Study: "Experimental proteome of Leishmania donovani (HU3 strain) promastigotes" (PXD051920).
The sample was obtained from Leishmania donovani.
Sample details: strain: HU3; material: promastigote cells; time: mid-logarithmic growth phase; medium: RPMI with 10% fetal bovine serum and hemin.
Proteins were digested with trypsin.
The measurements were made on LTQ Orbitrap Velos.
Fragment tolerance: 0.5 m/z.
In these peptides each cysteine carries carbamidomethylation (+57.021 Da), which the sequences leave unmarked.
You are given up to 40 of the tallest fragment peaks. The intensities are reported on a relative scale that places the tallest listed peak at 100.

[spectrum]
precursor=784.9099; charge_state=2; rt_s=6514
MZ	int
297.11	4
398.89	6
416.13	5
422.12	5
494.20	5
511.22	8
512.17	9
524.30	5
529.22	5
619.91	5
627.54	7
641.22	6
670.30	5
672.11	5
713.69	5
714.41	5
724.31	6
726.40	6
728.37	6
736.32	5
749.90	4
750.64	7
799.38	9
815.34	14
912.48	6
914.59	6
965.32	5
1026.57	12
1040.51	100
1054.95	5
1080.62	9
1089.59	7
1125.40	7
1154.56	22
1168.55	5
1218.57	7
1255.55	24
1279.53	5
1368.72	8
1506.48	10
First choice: Q[Deamidated]AITNPQSTFYAVK
Confidence: 0.95
Mass error: +10.8 ppm | Bonds covered: 7 of 13 | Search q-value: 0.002 | Observed mass: 1567.805 Da
Fragment annotation: 297.11 b3-NH3 | 511.22 b5-H2O | 512.17 b5-NH3 | 529.22 b5 | 726.40 a7 | 728.37 y6 | 736.32 b7-H2O | 815.34 y7 | 1040.51 y9 | 1089.59 b10 | 1154.56 y10 | 1255.55 y11 | 1368.72 y12